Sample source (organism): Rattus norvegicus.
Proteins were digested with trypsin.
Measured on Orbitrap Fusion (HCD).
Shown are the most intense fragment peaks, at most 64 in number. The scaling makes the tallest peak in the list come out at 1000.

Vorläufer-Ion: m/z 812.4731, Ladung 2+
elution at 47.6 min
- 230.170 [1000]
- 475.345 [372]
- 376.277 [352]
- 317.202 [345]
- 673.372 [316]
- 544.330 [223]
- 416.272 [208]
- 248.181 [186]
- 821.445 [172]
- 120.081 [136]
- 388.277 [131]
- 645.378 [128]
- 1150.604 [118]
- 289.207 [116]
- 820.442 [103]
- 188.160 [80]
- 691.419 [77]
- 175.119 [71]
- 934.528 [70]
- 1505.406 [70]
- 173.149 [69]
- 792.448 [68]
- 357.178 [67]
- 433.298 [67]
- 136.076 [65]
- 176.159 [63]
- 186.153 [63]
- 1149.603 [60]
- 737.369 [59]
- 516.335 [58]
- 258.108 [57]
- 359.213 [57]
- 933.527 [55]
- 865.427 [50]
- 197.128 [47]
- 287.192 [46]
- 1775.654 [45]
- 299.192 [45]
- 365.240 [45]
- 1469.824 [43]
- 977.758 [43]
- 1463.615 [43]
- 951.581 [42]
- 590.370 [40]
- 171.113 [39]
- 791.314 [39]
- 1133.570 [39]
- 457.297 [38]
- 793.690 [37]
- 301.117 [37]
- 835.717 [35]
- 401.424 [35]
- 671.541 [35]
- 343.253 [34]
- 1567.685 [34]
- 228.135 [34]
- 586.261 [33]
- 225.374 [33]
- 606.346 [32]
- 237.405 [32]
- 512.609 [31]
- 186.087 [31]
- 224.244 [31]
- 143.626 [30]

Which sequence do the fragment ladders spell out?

The 2+ precursor at m/z 812.4731 corresponds to a neutral mass of 1622.932 Da.

y series, C-terminal end first, starting from the mass of water plus a proton (19.018):
y1 376.277: +357.259 = K(+229.16)
y2 475.345: +99.068 = V
y3 590.370: +115.025 = D
y4 691.419: +101.049 = T
y6 951.581: +260.162 = a gap (could be F + L/I, in either order)
From the end of the y ladder to the whole peptide (MH+): 672.36 = an unresolved gap

With a proton (1.007) as the starting point, the b ladder from the N-terminus reads:
b1 317.202: +316.195 = S with the terminal +229.16
b2 416.272: +99.070 = V
b3 544.330: +128.058 = Q
b4 673.372: +129.042 = E
b5 820.442: +147.070 = F
b6 933.527: +113.085 = L/I
b8 1149.603: +216.076 = a gap (could be D + T, or E + S, in either order)
From the last b ion up to MH+ less water: 456.33 = a gap (could be K(+229.16) + V, in either order)

Matched to (tmt)-SVQEFLTDVK(tmt), 1622.929 Da calc. Caveat: nothing in these steps tells L from I.

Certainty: near certain
Peak labels: y1 376.277 | y2 475.345 | y3 590.370 | y4 691.419 | y6 951.581 | b1 317.202 | b2 416.272 | b3 544.330 | b4 673.372 | b5 820.442 | b6 933.527 | b8 1149.603 | a1 289.207 | a2 388.277 | a3 516.335 | a4 645.378 | a5 792.448 | internal VQ 228.135 | internal QE 258.108 | internal VQE 357.178 | immonium F 120.081 | whole tag 230.170